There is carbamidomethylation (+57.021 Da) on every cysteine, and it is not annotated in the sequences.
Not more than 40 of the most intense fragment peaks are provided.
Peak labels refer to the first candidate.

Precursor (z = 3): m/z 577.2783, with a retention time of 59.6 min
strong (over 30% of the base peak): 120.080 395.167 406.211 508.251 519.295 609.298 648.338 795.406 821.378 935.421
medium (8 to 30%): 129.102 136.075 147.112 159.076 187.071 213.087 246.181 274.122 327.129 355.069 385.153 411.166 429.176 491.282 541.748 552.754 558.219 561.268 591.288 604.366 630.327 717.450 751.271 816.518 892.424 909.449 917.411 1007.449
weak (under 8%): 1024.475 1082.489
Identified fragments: 120.080 (Imm-F), 129.102 (y(1)-H2O), 147.112 (y(1)), 159.076 (a(2)), 187.071 (b(2)), 213.087 (PD internal), 246.181 (y(2)), 274.122 (LC internal), 327.129 (PDN internal), 395.167 (b(4)), 406.211 (y(3)), 508.251 (b(5)), 519.295 (y(4)), 541.748 (b(10)++), 552.754 (y(9)-NH3++), 561.268 (y(9)++), 591.288 (b(6)-H2O), 609.298 (b(6)), 630.327 (y(5)-H2O), 648.338 (y(5)), 795.406 (y(6)), 821.378 (b(8)), 892.424 (y(7)-NH3), 909.449 (y(7)), 917.411 (b(9)-H2O), 935.421 (b(9)), 1007.449 (y(8)-NH3), 1024.475 (y(8)), 1082.489 (b(10))
Peptide: DAAHITPDNFELCVK (prob. 0.99)
Mods: only the fixed ones
Molecular formula: C75H116N20O25S
Theoretical neutral mass: 1728.8141 Da
Precursor error: -0.6 ppm
Cleavages seen: 12 of 14
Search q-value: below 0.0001
Source protein: Golgi-specific brefeldin A-resistance guanine nucleotide exchange factor 1 (GBF1, Q92538)
Species: Homo sapiens
Observed mass: 1728.813 Da

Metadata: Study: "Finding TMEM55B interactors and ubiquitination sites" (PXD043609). Organism of origin: Homo sapiens. The sample: strain: U2OS; material: cells; genotype: overexpression of TMEM55B-GFP; extract: GFP immunoprecipitation, gel bands. The peptides come from proteins digested with trypsin. MS2 spectra: HCD, acquired on Orbitrap Fusion Lumos.